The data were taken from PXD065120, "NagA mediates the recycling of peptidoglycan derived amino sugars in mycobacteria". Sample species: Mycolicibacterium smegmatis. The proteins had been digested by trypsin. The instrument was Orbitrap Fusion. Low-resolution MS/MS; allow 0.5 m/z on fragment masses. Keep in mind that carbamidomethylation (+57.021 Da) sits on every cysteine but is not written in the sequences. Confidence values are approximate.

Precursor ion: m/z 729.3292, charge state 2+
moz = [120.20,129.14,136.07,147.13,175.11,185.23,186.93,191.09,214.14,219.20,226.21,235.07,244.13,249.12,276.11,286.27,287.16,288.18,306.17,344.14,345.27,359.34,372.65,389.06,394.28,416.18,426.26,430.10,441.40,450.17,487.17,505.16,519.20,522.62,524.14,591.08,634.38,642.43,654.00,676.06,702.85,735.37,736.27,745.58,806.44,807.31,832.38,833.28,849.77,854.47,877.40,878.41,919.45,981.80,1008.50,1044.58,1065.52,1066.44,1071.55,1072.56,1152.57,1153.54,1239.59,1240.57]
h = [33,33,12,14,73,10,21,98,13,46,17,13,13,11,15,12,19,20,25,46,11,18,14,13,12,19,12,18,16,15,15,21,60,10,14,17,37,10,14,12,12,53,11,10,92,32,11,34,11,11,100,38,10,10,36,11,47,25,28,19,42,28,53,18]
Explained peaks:
- y1+, 175.11
- y3+, 359.34
- y4+, 519.20
- y5+, 634.38
- y6+, 735.37
- y7+, 806.44
- y8+, 877.40
- y9+, 1008.50
- y10+, 1065.52
- y11+, 1152.57
- y12+, 1239.59
- b2+, 219.20
- b3+, 306.17
- b5+, 450.17
- a2+, 191.09
- b3-H2O+ or y2+, 288.18
- imm F, 120.20
- y6+ 13C, 736.27
- y7+ 13C, 807.31
- y8+ 13C, 878.41
- y10+ 13C, 1066.44
- y11+ 13C, 1153.54
- y12+ 13C, 1240.57
Match: AFSSGMAATDCALR (0.99)
Modifications: only the fixed ones | Calculated mass: 1456.6439 Da | Precursor error: -0.0 ppm | Intensity explained: 61% | Protein match: Cystathionine gamma-synthase (metB, I7GDT7) | Residues: 78-91